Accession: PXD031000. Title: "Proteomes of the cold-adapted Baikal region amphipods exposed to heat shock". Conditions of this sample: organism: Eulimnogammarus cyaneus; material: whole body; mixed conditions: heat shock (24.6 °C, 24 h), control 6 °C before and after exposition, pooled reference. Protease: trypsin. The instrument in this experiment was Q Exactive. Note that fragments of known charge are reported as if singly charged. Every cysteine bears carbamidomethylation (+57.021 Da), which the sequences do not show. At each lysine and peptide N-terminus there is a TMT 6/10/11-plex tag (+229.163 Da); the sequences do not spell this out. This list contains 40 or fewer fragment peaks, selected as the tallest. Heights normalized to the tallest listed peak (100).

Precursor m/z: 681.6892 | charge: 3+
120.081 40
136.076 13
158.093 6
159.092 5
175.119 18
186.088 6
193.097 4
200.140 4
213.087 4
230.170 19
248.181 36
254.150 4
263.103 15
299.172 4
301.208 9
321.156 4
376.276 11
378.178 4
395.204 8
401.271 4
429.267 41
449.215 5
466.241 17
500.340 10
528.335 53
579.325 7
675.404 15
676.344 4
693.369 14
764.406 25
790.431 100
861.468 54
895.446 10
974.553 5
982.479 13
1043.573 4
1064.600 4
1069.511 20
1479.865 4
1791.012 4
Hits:
#1 AQVFDALSSMANIAGYR - 99%
Mass error: -0.0 ppm | Share of listed intensity explained: 87% | Bond coverage: 15 of 16 | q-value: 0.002 | Neutral mass: 2042.046 Da
Fragment ions: 120.081 (immonium F); 136.076 (immonium Y); 158.093 (y1-17); 175.119 (y1); 186.088 (internal AN); 230.170 (whole tag); 263.103 (internal FD); 299.172 (internal ANI); 301.208 (b1); 321.156 (y2-17); 378.178 (y3-17); 395.204 (y3); 401.271 (a2); 429.267 (b2); 449.215 (y4-17); 466.241 (y4); 500.340 (a3); 528.335 (b3); 579.325 (y5); 675.404 (b4); 676.344 (y6-17); 693.369 (y6); 764.406 (y7); 790.431 (b5); 861.468 (b6); 895.446 (y8); 974.553 (b7); 982.479 (y9); 1043.573 (b8-18); 1069.511 (y10)